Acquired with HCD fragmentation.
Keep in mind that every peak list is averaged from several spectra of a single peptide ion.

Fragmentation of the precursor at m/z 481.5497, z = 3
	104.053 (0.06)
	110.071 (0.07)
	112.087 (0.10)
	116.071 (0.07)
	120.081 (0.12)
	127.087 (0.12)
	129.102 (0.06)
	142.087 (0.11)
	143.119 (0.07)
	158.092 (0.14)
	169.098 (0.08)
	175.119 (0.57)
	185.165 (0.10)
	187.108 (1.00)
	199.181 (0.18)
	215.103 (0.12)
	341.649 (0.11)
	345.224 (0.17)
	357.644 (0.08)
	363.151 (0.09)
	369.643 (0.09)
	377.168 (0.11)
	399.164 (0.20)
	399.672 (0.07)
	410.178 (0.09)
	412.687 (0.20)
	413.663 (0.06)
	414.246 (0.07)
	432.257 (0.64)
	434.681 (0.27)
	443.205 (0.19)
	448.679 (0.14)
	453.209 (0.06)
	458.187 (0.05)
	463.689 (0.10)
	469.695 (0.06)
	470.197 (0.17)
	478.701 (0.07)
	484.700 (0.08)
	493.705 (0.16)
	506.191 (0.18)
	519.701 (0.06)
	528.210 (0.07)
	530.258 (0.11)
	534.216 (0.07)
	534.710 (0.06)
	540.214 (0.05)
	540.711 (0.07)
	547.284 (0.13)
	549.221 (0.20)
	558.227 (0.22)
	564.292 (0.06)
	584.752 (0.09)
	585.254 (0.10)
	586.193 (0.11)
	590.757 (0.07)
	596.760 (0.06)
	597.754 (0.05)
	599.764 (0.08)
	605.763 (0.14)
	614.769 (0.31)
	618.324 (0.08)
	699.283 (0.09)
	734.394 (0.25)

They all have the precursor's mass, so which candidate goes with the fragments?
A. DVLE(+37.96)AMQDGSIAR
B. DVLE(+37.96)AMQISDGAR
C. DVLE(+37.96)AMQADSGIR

Answer: C
Matches among the b and y ions: 5 for A, 5 for B and 8 for C.

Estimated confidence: secure, 99%
Marked peaks: imm. M at 104.053 | imm. R-NH3 at 112.087 | y1-NH3 at 158.092 | y1 at 175.119 | a2 at 187.108 | b2 at 215.103 | y3 at 345.224 | y11^3 at 410.178 | y4-H2O at 414.246 | y4 at 432.257 | y12^3 at 443.205 | y5-NH3 at 530.258 | y5 at 547.284 | y10-H2O^2 at 549.221 | y10^2 at 558.227 | y11-H2O^2 at 605.763 | y11^2 at 614.769 | y6 at 618.324